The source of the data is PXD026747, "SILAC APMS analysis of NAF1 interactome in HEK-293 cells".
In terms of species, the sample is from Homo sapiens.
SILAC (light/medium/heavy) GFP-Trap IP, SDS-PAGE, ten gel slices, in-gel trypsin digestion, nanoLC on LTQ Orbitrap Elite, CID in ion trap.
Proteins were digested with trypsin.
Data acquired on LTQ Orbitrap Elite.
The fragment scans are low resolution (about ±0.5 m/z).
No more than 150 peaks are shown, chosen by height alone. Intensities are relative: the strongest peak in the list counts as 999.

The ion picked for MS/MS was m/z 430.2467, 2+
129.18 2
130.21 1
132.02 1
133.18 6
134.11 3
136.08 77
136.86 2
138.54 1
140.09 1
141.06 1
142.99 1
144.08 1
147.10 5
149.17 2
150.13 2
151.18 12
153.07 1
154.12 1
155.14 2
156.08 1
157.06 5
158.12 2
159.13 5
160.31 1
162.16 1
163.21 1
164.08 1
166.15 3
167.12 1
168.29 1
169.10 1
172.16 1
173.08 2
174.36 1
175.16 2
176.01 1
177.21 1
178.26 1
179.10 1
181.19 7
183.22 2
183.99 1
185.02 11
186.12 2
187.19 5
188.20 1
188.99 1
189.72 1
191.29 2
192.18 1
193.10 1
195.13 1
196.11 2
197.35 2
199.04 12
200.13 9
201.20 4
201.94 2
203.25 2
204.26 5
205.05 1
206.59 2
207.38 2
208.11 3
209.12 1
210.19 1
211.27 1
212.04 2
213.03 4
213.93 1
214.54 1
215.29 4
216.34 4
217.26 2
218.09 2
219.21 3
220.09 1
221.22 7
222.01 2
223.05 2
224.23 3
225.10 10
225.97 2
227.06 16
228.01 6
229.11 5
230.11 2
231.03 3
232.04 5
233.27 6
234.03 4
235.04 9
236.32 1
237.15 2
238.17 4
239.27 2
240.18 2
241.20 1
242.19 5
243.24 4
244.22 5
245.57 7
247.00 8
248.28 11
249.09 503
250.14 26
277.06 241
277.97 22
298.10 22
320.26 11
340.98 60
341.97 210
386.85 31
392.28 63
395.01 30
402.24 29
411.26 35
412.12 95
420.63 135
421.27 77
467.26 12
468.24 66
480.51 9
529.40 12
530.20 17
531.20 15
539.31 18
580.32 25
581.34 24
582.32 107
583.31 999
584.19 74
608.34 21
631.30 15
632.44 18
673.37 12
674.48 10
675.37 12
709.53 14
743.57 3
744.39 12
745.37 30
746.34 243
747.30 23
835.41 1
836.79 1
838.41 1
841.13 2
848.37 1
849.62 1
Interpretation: LYDGLFK[Label:2H(4)] - almost certain, 99%
Elemental formula: C42H58[2H]4N8O11 | Monoisotopic mass: 858.4789 Da | Mass error: -0.1 ppm | Bonds covered: 5 of 6 | Species: Homo sapiens | Precursor neutral mass: 858.479 Da | Residues the ladder does not order: F6-K7
Assigned peaks: immonium Y = 136.08, a2 = 249.09, b2 = 277.06, y2 = 298.10, b3 = 392.28, y3 = 411.26, y4 = 468.24, y5 = 583.31, y5 iso1 = 584.19, y6 = 746.34, y6 iso1 = 747.30